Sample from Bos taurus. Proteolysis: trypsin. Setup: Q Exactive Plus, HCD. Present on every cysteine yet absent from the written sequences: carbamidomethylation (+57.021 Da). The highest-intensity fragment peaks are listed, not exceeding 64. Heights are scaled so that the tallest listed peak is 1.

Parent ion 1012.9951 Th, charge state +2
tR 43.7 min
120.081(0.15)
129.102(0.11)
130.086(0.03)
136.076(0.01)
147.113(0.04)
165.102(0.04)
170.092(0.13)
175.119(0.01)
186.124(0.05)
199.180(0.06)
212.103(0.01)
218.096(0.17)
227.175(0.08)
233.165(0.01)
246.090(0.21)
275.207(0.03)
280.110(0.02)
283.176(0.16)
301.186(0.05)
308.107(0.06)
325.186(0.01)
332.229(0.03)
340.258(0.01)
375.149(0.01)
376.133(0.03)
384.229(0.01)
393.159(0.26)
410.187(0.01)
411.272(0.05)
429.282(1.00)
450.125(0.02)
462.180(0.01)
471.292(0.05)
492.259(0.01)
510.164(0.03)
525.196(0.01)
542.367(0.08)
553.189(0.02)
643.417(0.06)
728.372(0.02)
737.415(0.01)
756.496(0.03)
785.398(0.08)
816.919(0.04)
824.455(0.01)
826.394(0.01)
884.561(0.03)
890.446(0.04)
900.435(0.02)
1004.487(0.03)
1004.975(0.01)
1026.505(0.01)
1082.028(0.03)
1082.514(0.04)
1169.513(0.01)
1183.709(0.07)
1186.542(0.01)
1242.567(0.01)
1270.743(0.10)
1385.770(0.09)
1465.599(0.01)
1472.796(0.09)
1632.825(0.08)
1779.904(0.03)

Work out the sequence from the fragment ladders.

The neutral mass calculated from the precursor m/z 1012.9951 and charge 2+ is 2023.976 Da.

With water plus a proton (19.018) as the starting point, the y ladder from the C-terminus reads:
y1 147.113: +128.095 = K
y2 275.207: +128.094 = K
y3 332.229: +57.022 = G
y4 429.282: +97.053 = P
y5 542.367: +113.085 = L/I
y6 643.417: +101.050 = T
y7 756.496: +113.079 = L/I
y8 884.561: +128.065 = Q
y? 1183.709: +299.148 = possibly L/I + W
y? 1270.743: +87.034 = S
y? 1385.770: +115.027 = a gap consistent with D
y? 1472.796: +87.026 = S
y? 1632.825: +160.029 = C(+57.02)
y? 1779.904: +147.079 = F
Difference between MH+ and the last y ion: 245.08 = possibly M + N

Reading the b ions from the N-terminus, with a proton (1.007) as the start:
b2 246.090: +245.083 = possibly M + N
b3 393.159: +147.069 = F
b4 553.189: +160.030 = C(+57.02)

What the steps support is [245.083]FCS[115.027]S[299.148]QLTLPGKK; they leave the rest open. Read L as L or I.

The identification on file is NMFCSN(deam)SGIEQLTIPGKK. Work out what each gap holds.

NM accounts for the 245.083 gap (calc. 245.083).
N(deam) accounts for the 115.027 gap (calc. 115.027).
GIE accounts for the 299.148 gap (calc. 299.148).
Calculated mass 2023.971 Da; observed 2023.976 Da.

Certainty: 0.99
Annotated peaks:
429.282	y4
393.159	b3
246.090	b2
218.096	a2
283.176	internal-PGK
120.081	imm(F)
129.102	y1-H2O
1270.743	y12
1472.796	y14
1385.770	y13
1632.825	y15
542.367	y5
1183.709	y11
643.417	y6
308.107	internal-FC
186.124	internal-GK
411.272	y4-H2O
147.113	y1
816.919	y15²⁺
890.446	y16²⁺
332.229	y3
756.496	y7
1779.904	y16
884.561	y8
275.207	y2
1004.487	precursor-NH3²⁺
130.086	y1-NH3
510.164	internal-FCSN(deam)
376.133	b3-NH3
280.110	internal-FC-CO
450.125	internal-CSN(deam)S
553.189	b4
375.149	b3-H2O
1465.599	b13-H2O
525.196	a4